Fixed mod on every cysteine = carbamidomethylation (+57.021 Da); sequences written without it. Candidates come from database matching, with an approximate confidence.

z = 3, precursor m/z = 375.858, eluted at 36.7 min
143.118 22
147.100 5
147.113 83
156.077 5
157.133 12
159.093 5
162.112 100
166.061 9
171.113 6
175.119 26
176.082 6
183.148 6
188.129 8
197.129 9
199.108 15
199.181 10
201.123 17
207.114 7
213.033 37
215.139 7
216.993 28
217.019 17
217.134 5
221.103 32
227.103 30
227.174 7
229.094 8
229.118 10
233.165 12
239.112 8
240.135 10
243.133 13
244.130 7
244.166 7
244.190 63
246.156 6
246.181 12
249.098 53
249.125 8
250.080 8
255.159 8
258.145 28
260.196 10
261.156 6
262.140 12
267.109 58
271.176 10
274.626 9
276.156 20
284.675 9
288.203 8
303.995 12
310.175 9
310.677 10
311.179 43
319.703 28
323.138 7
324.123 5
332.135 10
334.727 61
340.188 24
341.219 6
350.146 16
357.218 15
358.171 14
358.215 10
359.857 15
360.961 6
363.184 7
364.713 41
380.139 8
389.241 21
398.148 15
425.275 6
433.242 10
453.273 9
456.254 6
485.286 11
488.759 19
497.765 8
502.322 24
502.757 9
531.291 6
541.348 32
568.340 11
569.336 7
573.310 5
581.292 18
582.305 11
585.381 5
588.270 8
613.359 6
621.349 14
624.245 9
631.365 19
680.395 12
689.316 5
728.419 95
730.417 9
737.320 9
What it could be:
1) MEHPELLEK, probability 0.99
Bond coverage: 8 of 8; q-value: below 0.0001; Protein's organism: Bos taurus; Measured neutral mass: 1124.552 Da
Identified fragments: 147.113 = y(1) | 258.145 = y(2)-H2O | 276.156 = y(2) | 340.188 = PEL internal | 364.713 = y(6)++ | 380.139 = b(3)-H2O | 389.241 = y(3) | 398.148 = b(3) | 433.242 = y(7)++ | 453.273 = PELL internal | 488.759 = y(8)-H2O++ | 497.765 = y(8)++ | 502.322 = y(4) | 613.359 = y(5)-H2O | 624.245 = b(5) | 631.365 = y(5) | 728.419 = y(6) | 737.320 = b(6)

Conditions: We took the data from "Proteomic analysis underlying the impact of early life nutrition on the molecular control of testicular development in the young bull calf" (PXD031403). Species of origin: Bos taurus. Holstein bull calves were fed a high or moderate plane of nutrition for the first 12 weeks of life. Testes parenchyma proteomes were compared to see how early life nutrition affects testicular development. Sample conditions: material: testes parenchyma. The peptides result from digestion with trypsin. The instrument in this experiment was Q Exactive; ions were fragmented by HCD.